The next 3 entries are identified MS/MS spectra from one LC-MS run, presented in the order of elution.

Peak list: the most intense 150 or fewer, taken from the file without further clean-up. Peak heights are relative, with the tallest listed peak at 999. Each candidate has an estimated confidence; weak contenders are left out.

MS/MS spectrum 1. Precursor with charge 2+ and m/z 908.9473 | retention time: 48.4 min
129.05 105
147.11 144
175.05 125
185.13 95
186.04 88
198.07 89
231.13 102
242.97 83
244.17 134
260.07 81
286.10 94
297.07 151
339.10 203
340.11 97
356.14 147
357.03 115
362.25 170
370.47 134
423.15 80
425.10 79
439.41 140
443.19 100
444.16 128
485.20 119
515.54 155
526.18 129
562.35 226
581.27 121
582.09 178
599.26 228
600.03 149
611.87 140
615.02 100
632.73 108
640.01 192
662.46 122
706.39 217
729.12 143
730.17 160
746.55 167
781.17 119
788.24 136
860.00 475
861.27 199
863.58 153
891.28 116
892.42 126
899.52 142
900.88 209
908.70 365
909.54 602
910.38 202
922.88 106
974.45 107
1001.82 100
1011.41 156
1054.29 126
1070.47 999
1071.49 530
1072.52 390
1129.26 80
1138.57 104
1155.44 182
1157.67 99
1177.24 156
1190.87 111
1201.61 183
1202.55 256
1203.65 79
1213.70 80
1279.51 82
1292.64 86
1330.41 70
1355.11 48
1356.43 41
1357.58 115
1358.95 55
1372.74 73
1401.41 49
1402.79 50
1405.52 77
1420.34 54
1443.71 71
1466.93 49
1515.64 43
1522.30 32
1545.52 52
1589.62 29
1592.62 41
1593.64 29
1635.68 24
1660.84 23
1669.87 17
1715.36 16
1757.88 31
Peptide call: QSSANQMPLNLAAESQK
Probability correct: 0.99
Annotation: 129.05 [y(1)-18], 147.11 [y(1)], 198.07 [b(2)-18], 286.10 [b(3)-17], 356.14 [b(4)-18], 362.25 [y(3)], 562.35 [y(5)], 599.26 [b(6)-17], 730.17 [b(7)-17], 746.55 [y(7)], 860.00 [y(8)], 1070.47 [y(10)], 1201.61 [y(11)], 1443.71 [y(13)]

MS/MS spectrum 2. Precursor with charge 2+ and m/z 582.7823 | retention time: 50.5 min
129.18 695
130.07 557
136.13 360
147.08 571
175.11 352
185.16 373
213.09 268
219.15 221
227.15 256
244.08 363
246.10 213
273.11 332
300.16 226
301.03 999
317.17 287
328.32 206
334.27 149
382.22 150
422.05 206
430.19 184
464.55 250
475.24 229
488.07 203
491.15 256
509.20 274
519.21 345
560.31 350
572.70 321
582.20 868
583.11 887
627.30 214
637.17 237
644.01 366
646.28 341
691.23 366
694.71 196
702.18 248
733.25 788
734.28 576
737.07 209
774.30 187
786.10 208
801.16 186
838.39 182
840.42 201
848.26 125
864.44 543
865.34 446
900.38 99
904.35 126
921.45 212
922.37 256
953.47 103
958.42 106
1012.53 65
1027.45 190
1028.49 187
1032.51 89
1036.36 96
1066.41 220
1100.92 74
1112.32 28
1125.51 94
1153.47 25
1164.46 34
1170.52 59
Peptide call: (ac)-SGGGMSSIEAVK
Probability correct: 0.99
Annotation: 147.08 [y(1)], 244.08 [b(3)], 246.10 [y(2)], 273.11 [a(4)], 300.16 [y(3)-17], 301.03 [b(4)], 317.17 [y(3)], 491.15 [a(6)], 519.21 [b(6)], 646.28 [y(6)], 733.25 [y(7)], 848.26 [b(9)], 864.44 [y(8)], 921.45 [y(9)]

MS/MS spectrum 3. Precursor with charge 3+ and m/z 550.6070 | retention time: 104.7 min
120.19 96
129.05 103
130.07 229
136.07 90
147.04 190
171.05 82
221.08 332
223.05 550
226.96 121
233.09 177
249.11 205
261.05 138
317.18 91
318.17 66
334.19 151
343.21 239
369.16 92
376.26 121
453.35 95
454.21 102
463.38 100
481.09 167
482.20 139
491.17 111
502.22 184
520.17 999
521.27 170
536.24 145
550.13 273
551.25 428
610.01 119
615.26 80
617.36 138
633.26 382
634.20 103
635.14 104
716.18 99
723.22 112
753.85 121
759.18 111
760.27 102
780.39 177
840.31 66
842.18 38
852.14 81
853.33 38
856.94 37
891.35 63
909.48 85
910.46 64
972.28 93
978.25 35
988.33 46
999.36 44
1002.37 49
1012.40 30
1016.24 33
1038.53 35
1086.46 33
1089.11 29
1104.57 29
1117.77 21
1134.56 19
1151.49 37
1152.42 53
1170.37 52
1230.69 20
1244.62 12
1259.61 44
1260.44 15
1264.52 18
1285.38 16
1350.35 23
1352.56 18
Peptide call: SYTFLEEFLGSTQK
Probability correct: 0.99
Annotation: 129.05 [y(1)-18], 130.07 [y(1)-17], 136.07 [Imm-Y], 147.04 [y(1)], 223.05 [a(2)], 233.09 [b(2)-18], 317.18 [y(6)^2], 376.26 [y(3)], 481.09 [b(4)-18], 502.22 [y(5)-18], 520.17 [y(5)], 521.27 [y(5) M+1], 615.26 [y(6)-18], 633.26 [y(6)], 634.20 [y(6) M+1], 723.22 [b(6)-18], 780.39 [y(7)], 891.35 [y(8)-18], 909.48 [y(8)], 910.46 [y(8) M+1], 999.36 [b(8)-18], 1038.53 [y(9)], 1151.49 [y(10)]

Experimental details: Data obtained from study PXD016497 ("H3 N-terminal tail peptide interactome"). Species sampled: Xenopus laevis. The sample: material: egg extract; extract: biotinylated H3.3 N-terminal tail peptide pull-down, streptavidin beads. Proteins were digested with trypsin. Tandem mass spectra were obtained on Orbitrap Fusion by means of HCD fragmentation. Fragments were measured at unit resolution, so match them within 0.5 m/z.